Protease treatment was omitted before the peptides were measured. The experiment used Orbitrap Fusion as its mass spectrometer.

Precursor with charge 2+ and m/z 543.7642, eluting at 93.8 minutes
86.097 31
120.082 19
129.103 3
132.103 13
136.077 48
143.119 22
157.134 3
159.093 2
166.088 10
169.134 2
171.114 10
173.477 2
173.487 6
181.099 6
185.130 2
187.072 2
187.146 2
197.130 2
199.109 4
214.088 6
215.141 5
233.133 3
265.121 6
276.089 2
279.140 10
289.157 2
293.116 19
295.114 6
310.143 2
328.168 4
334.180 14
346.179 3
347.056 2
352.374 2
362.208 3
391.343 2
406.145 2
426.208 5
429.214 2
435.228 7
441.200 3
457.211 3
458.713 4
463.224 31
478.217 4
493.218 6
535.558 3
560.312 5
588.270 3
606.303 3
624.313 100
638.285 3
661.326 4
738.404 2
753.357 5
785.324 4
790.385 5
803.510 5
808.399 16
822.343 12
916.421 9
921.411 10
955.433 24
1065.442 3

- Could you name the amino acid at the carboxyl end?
  L/I, that is, leucine or isoleucine.

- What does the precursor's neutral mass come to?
  Taking the proton mass 1.00728 off the m/z and then multiplying by 2 gives 1085.514 Da.

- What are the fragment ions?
  y1	132.10
y2	279.14
y3	426.21
y5	624.31
y6	753.36
y7	916.42
b2	171.11
b3	334.18
b4	463.22
b6	661.33
b7	808.40
b8	955.43
y2-CH4SO	215.14
y3-CH4SO	362.21
y5-CH4SO	560.31
y5-H2O	606.30
b7-H2O	790.39
a2	143.12
a4	435.23
internal-PT-H2O	181.10
internal-PT	199.11
internal-YE-CO	265.12
internal-YE	293.12
internal-FM(+15.99)	295.11
internal-PTF-H2O	328.17
internal-PTF	346.18
internal-PTFM(+15.99)	493.22
imm(L/I)	86.10
imm(F)	120.08
imm(Y)	136.08

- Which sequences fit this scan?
  GLYEPTFM(+15.99)I
P(correct): 99%